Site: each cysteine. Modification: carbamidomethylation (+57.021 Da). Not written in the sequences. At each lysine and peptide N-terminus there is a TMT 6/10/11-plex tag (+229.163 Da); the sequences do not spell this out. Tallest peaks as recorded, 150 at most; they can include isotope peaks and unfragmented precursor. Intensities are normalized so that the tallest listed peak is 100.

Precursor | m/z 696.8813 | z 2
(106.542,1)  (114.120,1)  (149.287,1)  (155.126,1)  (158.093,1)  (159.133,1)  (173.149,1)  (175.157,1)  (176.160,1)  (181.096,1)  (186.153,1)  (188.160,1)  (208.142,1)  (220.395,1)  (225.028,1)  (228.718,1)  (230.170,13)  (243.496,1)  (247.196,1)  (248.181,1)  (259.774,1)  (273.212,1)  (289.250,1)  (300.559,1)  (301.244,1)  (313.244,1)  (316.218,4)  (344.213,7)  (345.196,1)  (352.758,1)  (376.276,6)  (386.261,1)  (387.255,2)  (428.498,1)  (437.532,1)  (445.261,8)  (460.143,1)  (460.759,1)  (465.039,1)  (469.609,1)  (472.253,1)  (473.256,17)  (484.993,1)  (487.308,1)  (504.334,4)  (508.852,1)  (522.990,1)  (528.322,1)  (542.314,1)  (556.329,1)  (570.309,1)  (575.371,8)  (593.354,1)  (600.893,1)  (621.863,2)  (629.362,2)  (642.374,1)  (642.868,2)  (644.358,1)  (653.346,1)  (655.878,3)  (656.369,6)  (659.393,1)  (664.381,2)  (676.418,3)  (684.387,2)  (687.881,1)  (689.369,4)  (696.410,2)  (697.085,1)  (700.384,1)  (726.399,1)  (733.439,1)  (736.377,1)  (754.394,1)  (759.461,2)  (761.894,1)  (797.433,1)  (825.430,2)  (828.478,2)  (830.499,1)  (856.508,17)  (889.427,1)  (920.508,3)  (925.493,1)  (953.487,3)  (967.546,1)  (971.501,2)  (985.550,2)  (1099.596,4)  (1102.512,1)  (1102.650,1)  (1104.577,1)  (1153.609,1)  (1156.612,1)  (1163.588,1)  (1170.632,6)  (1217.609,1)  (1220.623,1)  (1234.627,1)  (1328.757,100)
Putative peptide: NEPM[Oxidation]TAQK
Confidence: 99%
Intensity explained: 39% | Order not shown by the fragments: none
Explained peaks: tag ion 230.170, a1 316.218, b1 344.213, y1 376.276, a2 445.261, y6^2 460.759, b2 473.256, y2-17 487.308, y2 504.334, a3 542.314, b3 570.309, y3 575.371, b4-64 653.346, y4-17 659.393, y4 676.418, parent-18^2 687.881, b5-64 754.394, y5-64 759.461, b6-64 825.430, y6-64 856.508, b6 889.427, y6 920.508, b7-64 953.487, y7-64 985.550

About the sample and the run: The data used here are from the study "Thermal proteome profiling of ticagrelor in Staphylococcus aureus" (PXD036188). The sample was prepared from Staphylococcus aureus. Experimental condition: tmt mix: ticagrelor doses and temperatures (2D thermal proteome profiling). Enzyme used for proteolysis: trypsin. Acquired on Q Exactive.